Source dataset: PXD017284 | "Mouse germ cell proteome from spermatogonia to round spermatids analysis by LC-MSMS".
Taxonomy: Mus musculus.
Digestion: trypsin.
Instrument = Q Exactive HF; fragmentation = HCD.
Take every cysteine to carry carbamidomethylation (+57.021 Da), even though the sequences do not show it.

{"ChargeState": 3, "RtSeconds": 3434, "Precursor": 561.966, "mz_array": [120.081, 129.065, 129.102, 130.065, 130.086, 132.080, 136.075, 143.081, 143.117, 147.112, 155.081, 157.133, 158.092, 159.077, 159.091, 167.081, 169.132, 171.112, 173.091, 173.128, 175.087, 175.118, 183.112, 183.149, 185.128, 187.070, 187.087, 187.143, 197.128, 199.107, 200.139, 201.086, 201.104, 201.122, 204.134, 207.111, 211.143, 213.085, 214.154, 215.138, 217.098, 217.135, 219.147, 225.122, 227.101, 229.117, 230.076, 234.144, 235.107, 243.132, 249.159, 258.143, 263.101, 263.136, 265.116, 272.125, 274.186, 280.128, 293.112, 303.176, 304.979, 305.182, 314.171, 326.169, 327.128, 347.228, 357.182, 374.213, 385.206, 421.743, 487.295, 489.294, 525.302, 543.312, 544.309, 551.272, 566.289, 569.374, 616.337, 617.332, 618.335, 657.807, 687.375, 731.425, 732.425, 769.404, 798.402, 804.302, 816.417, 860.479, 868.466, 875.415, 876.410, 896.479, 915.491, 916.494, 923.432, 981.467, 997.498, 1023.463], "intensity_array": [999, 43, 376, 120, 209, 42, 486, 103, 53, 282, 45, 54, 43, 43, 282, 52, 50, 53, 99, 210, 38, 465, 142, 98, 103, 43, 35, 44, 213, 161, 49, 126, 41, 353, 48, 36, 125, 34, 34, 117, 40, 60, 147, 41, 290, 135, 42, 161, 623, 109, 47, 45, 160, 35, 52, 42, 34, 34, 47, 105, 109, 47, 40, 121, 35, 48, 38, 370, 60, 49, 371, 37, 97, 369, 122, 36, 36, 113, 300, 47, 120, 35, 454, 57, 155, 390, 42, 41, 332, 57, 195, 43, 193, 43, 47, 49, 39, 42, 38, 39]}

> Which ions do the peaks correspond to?
- 175.118: y1 +R
- 303.176: y2 +Q
- 374.213: y3 +A
- 487.295: y4 +L
- 616.337: y5 +E
- 687.375: y6 +A
- 816.417: y7 +E
- 915.491: y8 +V
- 200.139: b2 +KA
- 543.312: b5 +ETL
- 769.404: b7 +PE
- 385.206: b7++
- 868.466: b8 +V
- 158.092: y1-NH3
- 357.182: y3-NH3
- 798.402: y7-H2O
- 183.112: b2-NH3
- 525.302: b5-H2O
- 314.171: internal AEL
- 326.169: internal PEV
- 916.494: y8 M+1

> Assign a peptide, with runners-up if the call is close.
* KAETLPEVEAELAQR | 99%

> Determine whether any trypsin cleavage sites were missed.
1, namely after K1.

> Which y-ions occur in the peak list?
y1, y2, y3, y4, y5, y6, y7 and y8.

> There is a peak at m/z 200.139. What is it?
You are looking at b2 at m/z 200.139, which corresponds to the first 2 residues (KA), charge 1+.

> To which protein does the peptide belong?
Liprin-alpha-2 (Ppfia2, Q8BSS9), residues 402 to 416 (shared; other genes: 1).